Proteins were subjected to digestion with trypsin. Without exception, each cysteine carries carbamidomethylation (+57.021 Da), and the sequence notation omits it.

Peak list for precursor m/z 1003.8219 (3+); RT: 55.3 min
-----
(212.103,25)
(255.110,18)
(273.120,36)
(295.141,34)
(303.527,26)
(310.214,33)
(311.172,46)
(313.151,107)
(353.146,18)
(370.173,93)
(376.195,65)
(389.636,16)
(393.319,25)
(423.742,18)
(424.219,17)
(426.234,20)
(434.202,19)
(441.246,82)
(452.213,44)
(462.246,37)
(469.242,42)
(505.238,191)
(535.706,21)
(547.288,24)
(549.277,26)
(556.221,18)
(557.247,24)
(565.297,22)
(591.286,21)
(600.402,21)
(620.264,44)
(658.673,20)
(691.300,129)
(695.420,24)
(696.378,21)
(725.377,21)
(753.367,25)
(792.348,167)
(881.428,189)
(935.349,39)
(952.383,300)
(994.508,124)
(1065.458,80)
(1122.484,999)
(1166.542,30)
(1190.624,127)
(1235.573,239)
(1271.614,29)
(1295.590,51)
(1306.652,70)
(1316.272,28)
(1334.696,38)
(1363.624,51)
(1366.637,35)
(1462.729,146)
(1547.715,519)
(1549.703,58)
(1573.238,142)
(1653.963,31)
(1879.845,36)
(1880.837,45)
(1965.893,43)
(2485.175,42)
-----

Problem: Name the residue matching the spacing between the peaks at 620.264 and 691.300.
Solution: The interval measures 71.036 and matches alanine (A), residue mass 71.037.

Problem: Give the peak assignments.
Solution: int NP = 212.10; b(3)-H2O = 255.11; b(3) = 273.12; int QPS-H2O = 295.14; int PVI = 310.21; int NPV = 311.17; int QPS = 313.15; b(4)-NH3 = 353.15; b(4) = 370.17; y(3) = 376.20; int PSQI = 426.23; a(5) = 441.25; b(5)-NH3 = 452.21; b(5) = 469.24; y(4) = 505.24; b(6)-NH3 = 565.30; y(5) = 620.26; y(6) = 691.30; b(8) = 696.38; y(7) = 792.35; y(8)-NH3 = 935.35; y(8) = 952.38; y(9) = 1065.46; y(10) = 1122.48; y(11) = 1235.57; b(14) = 1334.70; y(12) = 1363.62; b(15) = 1462.73; y(14) = 1547.72; y(17) = 1879.85; y(17) M+1 = 1880.84

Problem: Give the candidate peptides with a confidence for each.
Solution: ASNPVIGGPLHSGFQPSQIGLCTADENSR (0.99)

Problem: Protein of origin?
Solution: non-specific serine/threonine protein kinase (G4VR95), residues 419 to 447.

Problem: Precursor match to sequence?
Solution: m/z calculated: 1003.8210. Resulting error: +0.9 ppm.

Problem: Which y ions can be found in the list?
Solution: y3, y4, y5, y6, y7, y8, y9, y10, y11, y12, y14 and y17.

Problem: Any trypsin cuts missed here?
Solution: No, none.